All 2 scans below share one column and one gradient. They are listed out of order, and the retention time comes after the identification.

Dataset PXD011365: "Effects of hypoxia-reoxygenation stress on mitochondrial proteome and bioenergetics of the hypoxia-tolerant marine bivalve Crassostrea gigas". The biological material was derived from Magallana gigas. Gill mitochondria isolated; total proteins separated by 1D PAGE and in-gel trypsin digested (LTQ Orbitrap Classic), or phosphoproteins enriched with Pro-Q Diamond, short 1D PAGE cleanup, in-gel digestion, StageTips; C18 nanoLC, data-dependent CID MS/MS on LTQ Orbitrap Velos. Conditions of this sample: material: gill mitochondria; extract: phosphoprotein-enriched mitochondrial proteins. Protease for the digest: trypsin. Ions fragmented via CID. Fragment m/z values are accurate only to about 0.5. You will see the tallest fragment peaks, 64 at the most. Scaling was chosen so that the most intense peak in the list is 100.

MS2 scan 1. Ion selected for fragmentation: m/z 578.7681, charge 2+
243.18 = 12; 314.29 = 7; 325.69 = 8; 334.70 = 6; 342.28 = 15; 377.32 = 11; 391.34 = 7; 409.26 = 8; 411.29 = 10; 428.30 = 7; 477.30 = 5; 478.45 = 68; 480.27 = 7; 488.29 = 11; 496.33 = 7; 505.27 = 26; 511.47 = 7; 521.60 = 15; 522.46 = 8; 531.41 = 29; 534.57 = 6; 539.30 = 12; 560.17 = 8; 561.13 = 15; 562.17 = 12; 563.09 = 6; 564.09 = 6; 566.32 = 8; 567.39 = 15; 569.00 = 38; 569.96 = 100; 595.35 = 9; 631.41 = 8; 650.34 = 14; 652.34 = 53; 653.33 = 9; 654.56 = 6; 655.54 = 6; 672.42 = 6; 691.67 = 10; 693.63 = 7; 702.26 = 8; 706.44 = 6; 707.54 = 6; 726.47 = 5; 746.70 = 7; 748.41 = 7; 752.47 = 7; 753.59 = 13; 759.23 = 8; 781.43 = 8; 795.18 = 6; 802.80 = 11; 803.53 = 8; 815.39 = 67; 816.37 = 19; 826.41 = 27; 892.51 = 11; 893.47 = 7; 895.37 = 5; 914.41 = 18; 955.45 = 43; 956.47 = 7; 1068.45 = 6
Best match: GGQVYGDAFSR
Probability: 0.90
Peak assignments: 243.18 b3, 314.29 a4, 342.28 b4, 409.26 y3, 477.30 a5, 480.27 y4, 488.29 b5-NH3, 505.27 b5, 569.96 precursor-H2O(2+), 595.35 y5, 652.34 y6, 653.33 y6 isotope, 748.41 b8, 815.39 y7, 816.37 y7 isotope, 895.37 b9, 914.41 y8
tR = 54.6 min

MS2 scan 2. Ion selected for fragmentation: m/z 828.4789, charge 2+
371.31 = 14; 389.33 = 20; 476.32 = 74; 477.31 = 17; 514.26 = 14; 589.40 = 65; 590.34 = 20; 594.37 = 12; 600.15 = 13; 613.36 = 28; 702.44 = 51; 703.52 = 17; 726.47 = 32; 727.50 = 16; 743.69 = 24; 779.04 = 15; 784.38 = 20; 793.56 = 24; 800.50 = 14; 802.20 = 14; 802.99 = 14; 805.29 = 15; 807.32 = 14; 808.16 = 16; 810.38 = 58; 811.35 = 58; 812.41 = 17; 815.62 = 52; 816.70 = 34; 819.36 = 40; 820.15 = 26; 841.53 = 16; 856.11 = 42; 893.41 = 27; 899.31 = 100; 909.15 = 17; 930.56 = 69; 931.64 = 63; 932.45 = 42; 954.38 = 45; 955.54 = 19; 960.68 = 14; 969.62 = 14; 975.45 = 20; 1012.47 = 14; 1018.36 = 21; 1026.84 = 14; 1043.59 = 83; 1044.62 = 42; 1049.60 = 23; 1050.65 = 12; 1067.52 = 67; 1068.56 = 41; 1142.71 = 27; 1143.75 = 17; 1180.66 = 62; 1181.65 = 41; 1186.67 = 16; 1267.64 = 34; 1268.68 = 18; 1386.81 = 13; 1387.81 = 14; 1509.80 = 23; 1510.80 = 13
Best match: AVVDEVLDIILSELK
Probability: 0.99
Peak assignments: 371.31 y3-H2O, 389.33 y3, 476.32 y4, 477.31 y4 isotope, 514.26 b5, 589.40 y5, 590.34 y5 isotope, 613.36 b6, 702.44 y6, 703.52 y6 isotope, 726.47 b7, 727.50 b7 isotope, 743.69 y13(2+), 815.62 y7, 816.70 y7 isotope, 819.36 precursor-H2O(2+), 841.53 b8, 930.56 y8, 954.38 b9, 955.54 b9 isotope, 1043.59 y9, 1044.62 y9 isotope, 1049.60 b10-H2O, 1050.65 b10-H2O isotope, 1067.52 b10, 1068.56 b10 isotope, 1142.71 y10, 1143.75 y10 isotope, 1180.66 b11, 1181.65 b11 isotope, 1267.64 b12, 1268.68 b12 isotope, 1386.81 y12, 1387.81 y12 isotope, 1509.80 b14, 1510.80 b14 isotope
tR = 162.8 min